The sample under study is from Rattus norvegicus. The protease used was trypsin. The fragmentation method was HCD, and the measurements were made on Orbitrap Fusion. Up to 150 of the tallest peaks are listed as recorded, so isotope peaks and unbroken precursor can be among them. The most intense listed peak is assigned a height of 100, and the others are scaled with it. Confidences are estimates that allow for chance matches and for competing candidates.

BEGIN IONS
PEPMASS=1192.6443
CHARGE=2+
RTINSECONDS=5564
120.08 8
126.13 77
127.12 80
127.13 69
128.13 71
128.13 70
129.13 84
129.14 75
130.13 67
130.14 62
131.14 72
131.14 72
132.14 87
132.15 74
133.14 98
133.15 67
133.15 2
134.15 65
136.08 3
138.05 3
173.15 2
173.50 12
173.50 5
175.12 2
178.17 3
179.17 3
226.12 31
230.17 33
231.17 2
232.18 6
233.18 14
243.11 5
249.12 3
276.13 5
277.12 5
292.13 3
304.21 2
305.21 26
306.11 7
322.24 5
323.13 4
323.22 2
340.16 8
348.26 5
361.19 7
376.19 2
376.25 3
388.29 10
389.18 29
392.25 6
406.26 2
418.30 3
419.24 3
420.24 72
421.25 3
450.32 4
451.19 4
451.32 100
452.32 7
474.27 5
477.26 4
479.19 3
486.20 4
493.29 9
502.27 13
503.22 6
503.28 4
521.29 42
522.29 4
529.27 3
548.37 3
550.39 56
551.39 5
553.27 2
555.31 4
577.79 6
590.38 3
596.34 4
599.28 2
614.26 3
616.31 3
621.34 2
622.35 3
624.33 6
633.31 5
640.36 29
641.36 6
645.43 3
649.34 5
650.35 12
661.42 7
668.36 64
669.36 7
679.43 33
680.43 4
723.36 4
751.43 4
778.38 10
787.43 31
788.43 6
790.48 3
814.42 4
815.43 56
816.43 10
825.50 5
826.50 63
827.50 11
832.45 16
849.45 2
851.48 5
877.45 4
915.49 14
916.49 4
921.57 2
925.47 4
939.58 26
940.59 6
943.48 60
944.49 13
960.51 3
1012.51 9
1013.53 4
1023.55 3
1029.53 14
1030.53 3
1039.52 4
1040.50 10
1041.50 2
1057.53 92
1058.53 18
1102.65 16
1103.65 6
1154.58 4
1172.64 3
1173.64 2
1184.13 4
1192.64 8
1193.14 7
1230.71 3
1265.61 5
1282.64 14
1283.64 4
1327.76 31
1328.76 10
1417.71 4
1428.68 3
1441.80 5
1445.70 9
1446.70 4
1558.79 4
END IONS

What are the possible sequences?
(+304.21)-DTFFQNPQYIFEVK(+304.21)
Assignment confidence: 0.99
Close rivals: n/a

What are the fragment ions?
120.08: imm F; 126.13: reporter ion; 127.12: reporter ion; 127.13: reporter ion; 128.13: reporter ion; 128.13: reporter ion; 129.13: reporter ion; 129.14: reporter ion; 130.13: reporter ion; 130.14: reporter ion; 131.14: reporter ion; 131.14: reporter ion; 132.14: reporter ion; 132.15: reporter ion; 133.14: reporter ion; 133.15: reporter ion; 133.15: reporter ion; 134.15: reporter ion; 136.08: imm Y; 226.12: int PQ; 243.11: int QN; 249.12: int TF; 276.13: int FQ; 277.12: int FE; 292.13: int QY; 305.21: cleaved tag; 340.16: int QNP; 376.19: int FEV; 389.18: int PQY; 392.25: a1; 420.24: b1; 421.25: b1 iso1; 451.32: y1; 452.32: y1 iso1; 493.29: a2; 502.27: int PQYI; 503.22: int NPQY; 503.28: b2-H2O; 521.29: b2; 522.29: b2 iso1; 550.39: y2; 551.39: y2 iso1; 553.27: int YIFE; 640.36: a3; 641.36: a3 iso1; 649.34: int PQYIF; 650.35: b3-H2O; 661.42: y3-H2O; 668.36: b3; 669.36: b3 iso1; 679.43: y3; 680.43: y3 iso1; 778.38: int PQYIFE; 787.43: a4; 788.43: a4 iso1; 815.43: b4; 816.43: b4 iso1; 826.50: y4; 827.50: y4 iso1; 915.49: a5; 916.49: a5 iso1; 921.57: y5-H2O; 925.47: b5-H2O; 939.58: y5; 940.59: y5 iso1; 943.48: b5; 944.49: b5 iso1; 1029.53: a6; 1030.53: a6 iso1; 1039.52: b6-H2O; 1040.50: b6-NH3; 1041.50: b6-NH3 iso1; 1057.53: b6; 1058.53: b6 iso1; 1102.65: y6; 1103.65: y6 iso1; 1154.58: b7; 1184.13: precursor-NH3++; 1192.64: precursor++; 1193.14: precursor++ iso1; 1230.71: y7; 1265.61: b8-NH3; 1282.64: b8; 1283.64: b8 iso1; 1327.76: y8; 1328.76: y8 iso1; 1417.71: a9; 1428.68: b9-NH3; 1441.80: y9; 1445.70: b9; 1446.70: b9 iso1; 1558.79: b10

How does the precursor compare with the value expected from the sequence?
Computed m/z 1192.6427, giving +1.3 ppm error.

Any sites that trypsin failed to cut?
It has none.